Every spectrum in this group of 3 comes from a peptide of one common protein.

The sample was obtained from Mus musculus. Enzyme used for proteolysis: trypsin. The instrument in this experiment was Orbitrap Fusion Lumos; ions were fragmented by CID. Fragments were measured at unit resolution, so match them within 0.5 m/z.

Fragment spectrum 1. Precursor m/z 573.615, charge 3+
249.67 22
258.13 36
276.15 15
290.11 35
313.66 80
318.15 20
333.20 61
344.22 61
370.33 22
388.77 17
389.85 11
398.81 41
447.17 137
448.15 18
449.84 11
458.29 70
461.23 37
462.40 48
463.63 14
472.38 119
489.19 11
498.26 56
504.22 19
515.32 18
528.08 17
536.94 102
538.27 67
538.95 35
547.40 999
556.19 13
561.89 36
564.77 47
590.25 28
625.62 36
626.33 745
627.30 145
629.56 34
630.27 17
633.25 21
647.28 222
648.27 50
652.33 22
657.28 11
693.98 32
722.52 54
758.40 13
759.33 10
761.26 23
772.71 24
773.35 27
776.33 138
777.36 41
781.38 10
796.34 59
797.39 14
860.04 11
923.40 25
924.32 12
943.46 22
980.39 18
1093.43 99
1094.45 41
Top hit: [TMT6plex]-GGPGQP[Oxidation]GFEGEQGTR
ID confidence: 90%
Competing matches: none
Matched peaks: 258.13 (y2-H2O), 333.20 (y3), 344.22 (b2), 398.81 (b7++), 461.23 (y4), 462.40 (y8++), 472.38 (b8++), 498.26 (b4), 536.94 (b9++), 538.27 (y10-H2O++), 547.40 (y10++), 590.25 (y5), 626.33 (b5), 627.30 (b5 iso1), 647.28 (y6), 648.27 (y6 iso1), 693.98 (b12++), 776.33 (y7), 777.36 (y7 iso1), 796.34 (b7), 797.39 (b7 iso1), 923.40 (y8), 924.32 (y8 iso1), 943.46 (b8), 980.39 (y9), 1093.43 (y10), 1094.45 (y10 iso1)

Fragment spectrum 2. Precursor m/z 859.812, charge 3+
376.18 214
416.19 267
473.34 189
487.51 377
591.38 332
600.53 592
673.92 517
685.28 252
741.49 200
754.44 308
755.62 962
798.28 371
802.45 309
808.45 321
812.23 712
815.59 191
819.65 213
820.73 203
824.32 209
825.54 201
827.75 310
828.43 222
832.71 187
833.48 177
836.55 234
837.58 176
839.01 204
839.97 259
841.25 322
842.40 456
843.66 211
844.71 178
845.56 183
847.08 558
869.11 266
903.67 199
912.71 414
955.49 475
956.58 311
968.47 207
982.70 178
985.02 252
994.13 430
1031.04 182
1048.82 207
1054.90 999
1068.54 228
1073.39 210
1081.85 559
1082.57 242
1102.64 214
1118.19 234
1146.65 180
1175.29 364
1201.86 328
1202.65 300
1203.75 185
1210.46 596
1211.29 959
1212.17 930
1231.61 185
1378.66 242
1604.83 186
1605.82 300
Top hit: [TMT6plex]-ADTVK[TMT6plex]PEFYLNSYTNK[TMT6plex]
ID confidence: 99%
Competing matches: none
Matched peaks: 376.18 (y1), 416.19 (b2), 473.34 (y2-NH3), 487.51 (b5++), 591.38 (y3), 600.53 (b7++), 673.92 (b8++), 754.44 (y4), 755.62 (b9++), 812.23 (b10++), 841.25 (y5), 869.11 (b11++), 903.67 (b12-H2O++), 912.71 (b12++), 955.49 (y6), 956.58 (y6 iso1), 985.02 (b13-H2O++), 994.13 (b13++), 1031.04 (y13++), 1068.54 (y7), 1081.85 (y14++), 1231.61 (y8), 1378.66 (y9), 1604.83 (y11)

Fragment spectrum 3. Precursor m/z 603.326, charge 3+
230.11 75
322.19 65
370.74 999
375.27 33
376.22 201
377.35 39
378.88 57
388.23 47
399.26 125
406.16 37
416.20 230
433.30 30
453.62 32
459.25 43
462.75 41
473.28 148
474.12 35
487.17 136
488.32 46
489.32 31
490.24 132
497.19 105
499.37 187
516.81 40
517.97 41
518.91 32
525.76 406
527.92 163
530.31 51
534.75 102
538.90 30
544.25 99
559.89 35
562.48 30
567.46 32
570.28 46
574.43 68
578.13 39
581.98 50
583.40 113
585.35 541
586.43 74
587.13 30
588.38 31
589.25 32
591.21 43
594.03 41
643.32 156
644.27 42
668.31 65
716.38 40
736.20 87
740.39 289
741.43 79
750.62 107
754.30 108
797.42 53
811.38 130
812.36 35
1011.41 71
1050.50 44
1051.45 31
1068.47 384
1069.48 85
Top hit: [TMT6plex]-GTPGEPGADGPP[Oxidation]GPK[TMT6plex]
ID confidence: 90%
Competing matches: none
Matched peaks: 322.19 (y4++), 370.74 (y5++), 376.22 (y1), 377.35 (y1 iso1), 388.23 (b2), 399.26 (y6++), 473.28 (y2), 474.12 (y2 iso1), 497.19 (b9-H2O++), 525.76 (b10-H2O++), 530.31 (y3), 534.75 (b10++), 583.40 (b11++), 643.32 (y4), 644.27 (y4 iso1), 668.31 (b13++), 740.39 (y5), 741.43 (y5 iso1), 797.42 (y6), 1011.41 (b9), 1050.50 (b10-H2O), 1051.45 (b10-H2O iso1), 1068.47 (b10), 1069.48 (b10 iso1)

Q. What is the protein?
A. Collagen alpha-3(VI) chain (Col6a3, E9PWQ3).